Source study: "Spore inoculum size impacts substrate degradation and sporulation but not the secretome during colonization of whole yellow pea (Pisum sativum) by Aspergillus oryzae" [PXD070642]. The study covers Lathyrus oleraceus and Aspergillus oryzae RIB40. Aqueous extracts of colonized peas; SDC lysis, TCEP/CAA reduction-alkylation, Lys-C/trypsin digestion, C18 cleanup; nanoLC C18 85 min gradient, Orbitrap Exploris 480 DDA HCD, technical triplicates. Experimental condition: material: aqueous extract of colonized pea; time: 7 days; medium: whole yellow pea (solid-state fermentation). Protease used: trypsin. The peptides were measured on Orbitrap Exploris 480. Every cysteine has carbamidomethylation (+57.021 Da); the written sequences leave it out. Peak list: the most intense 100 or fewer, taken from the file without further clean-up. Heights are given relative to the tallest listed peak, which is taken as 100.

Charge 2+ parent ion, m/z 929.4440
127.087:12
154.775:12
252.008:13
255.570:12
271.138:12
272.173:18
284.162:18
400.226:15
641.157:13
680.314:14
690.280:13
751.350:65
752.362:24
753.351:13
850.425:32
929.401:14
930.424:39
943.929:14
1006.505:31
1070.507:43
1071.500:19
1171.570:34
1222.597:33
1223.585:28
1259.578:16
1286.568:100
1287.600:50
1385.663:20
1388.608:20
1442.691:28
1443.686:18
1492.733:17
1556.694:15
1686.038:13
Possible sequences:
* STINGVDTGYVGFM(+15.99)QPR (prob. 99%)
Mods: oxidation on M14
Mass error: +0.4 ppm
Protein match: DNA, SC103 (AO090103000376, Q2TY64)
Location: 510-526
Species: Aspergillus oryzae
What each peak is:
* 271.138 = int. NGV
* 272.173 = y2
* 284.162 = b3-H2O
* 400.226 = y3
* 751.350 = y6
* 850.425 = y7
* 1006.505 = y9-CH4SO
* 1070.507 = y9
* 1171.570 = y10
* 1286.568 = y11
* 1385.663 = y12
* 1442.691 = y13
* 1443.686 = y13 M+1
* 1556.694 = y14